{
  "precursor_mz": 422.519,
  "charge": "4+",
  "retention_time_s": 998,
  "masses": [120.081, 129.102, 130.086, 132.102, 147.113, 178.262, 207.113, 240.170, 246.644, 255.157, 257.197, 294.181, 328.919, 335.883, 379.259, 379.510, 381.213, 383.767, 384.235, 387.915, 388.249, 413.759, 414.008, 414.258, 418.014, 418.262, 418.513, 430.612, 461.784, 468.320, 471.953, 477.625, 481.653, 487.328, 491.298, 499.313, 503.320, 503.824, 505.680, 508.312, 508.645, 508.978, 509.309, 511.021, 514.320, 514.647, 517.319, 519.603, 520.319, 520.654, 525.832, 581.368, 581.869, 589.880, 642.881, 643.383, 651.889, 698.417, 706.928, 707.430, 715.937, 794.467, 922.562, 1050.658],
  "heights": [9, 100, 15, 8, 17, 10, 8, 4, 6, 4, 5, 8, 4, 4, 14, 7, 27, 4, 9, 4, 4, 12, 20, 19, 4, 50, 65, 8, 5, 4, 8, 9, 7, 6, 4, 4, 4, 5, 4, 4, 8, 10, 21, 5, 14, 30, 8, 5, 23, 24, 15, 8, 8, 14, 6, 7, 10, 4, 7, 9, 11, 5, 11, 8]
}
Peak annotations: Imm-F (120.081); b2^2 (129.102); y1-17 (130.086); y1 (147.113); b2-17 (240.170); y4-17^2 (246.644); y4^2 (255.157); b2 (257.197); y2 (294.181); y3 (381.213); precursor-18^4 (418.014); precursor-17^4 (418.262); precursor-17^4 iso1 (418.513); y11^3 (477.625); y4-18 (491.298); y4 (509.309); b12^3 (514.320); b8-17^2 (517.319); y12^3 (520.319); y12^3 iso1 (520.654); b8^2 (525.832); b9-17^2 (581.368); b9-17^2 iso1 (581.869); b9^2 (589.880); y10-18^2 (642.881); y10-18^2 iso1 (643.383); y10^2 (651.889); y11-18^2 (706.928); y11-18^2 iso1 (707.430); y11^2 (715.937); b8 (1050.658)
Peptide call: KKKKRFSFKKSFK
Conf.: secure
Other candidates: n/a
Modified residues: none
Elemental formula: C81H135N23O16
Share of listed intensity explained: 66%
Bond coverage: 8 of 12
From protein: Myristoylated alanine-rich C-kinase substrate (MARCKS, P29966)
Location: 153-165
Taxon: Homo sapiens
Measured neutral mass: 1686.047 Da
Stretches of unproven order: K4-F8

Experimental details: Organism of origin: Homo sapiens. Sample conditions: material: brain tumor tissue; clinical group: medulloblastoma; extract: HLA class II immunoprecipitation (Tü39 and L243). Protease: none. MS2 spectra: HCD, acquired on Orbitrap Fusion Lumos.